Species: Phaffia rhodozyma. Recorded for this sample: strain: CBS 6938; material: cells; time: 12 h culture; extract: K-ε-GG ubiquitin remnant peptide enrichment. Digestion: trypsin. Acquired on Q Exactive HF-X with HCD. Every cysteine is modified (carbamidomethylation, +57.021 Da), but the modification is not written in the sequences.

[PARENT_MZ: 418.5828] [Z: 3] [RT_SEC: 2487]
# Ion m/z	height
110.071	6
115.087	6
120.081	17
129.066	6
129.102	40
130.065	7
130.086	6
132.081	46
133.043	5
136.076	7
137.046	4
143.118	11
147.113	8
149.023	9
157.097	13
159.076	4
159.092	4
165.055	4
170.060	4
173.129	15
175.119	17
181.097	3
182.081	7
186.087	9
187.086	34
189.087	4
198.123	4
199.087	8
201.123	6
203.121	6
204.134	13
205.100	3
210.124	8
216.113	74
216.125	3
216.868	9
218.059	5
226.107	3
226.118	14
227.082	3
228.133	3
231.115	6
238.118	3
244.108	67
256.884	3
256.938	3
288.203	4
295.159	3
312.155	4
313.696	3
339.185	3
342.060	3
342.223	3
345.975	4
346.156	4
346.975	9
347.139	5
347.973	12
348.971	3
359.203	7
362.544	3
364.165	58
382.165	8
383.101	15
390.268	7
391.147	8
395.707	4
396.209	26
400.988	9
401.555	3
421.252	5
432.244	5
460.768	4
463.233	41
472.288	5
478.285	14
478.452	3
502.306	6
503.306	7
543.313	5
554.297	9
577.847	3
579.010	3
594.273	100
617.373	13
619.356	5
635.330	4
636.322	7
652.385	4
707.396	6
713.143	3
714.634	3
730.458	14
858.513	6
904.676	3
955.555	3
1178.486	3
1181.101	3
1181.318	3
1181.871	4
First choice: GVAAPQLSK[GG]IR
Match probability: 90%
Monoisotopic mass: 1252.7252 Da; Mass error: +1.1 ppm; Explained intensity: 14%; Cleavages seen: 8 of 10; Protein's organism: Phaffia rhodozyma; Measured neutral mass: 1252.727 Da
Labelled peaks: a(2) = 129.10, y(1) = 175.12, y(7)(2+) = 478.29, y(5) = 730.46, b(2) = 157.10, y(4) = 617.37, b(3)-18 = 210.12, y(6) = 858.51, y(6)-17(2+) = 421.25, b(7)-18 = 619.36, y(2) = 288.20, b(3) = 228.13